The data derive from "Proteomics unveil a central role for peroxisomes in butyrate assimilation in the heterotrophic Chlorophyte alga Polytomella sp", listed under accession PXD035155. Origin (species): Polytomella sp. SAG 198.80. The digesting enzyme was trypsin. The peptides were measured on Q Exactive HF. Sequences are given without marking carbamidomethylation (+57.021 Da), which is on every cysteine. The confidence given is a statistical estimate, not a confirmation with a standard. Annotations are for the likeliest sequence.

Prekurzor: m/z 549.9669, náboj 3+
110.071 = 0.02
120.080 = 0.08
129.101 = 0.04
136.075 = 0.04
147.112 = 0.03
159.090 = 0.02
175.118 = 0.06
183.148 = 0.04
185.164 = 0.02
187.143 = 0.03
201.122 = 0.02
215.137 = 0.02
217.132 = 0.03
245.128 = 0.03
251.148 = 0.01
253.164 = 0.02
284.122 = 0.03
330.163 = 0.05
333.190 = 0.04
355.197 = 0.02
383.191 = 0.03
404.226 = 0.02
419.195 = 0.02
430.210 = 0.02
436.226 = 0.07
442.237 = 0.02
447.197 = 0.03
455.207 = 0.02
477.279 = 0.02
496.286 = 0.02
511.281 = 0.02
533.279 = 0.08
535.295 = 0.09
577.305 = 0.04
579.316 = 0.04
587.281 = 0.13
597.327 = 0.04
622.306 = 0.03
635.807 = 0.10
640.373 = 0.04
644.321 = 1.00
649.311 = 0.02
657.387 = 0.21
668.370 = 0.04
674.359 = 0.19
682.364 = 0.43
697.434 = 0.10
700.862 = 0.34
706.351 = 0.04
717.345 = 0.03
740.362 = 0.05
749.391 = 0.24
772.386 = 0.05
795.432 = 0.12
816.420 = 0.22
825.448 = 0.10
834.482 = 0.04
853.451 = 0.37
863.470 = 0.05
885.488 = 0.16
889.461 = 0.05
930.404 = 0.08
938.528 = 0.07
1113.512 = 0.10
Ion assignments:
ion	m/z
imm F	120.080
y1	175.118
b2-NH3	253.164
y3-NH3	419.195
y3	436.226
b4	496.286
y4	535.295
b5-H2O	579.316
b5	597.327
a6	640.373
b6	668.370
y5	682.364
a8	825.448
b8	853.451
Assignment: LRPETAQGIFVNFR (confident, 99%)
Molecular formula: C75H118N22O20 | Monoisotopic mass: 1646.8893 Da | Mass error: -6.3 ppm | Explained intensity: 25% | Bond coverage: 8 of 13 | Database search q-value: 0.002 | Cleavage: one end was not made by the enzyme | Stretches of unproven order: L1-E4, Q7-G8, N12-F13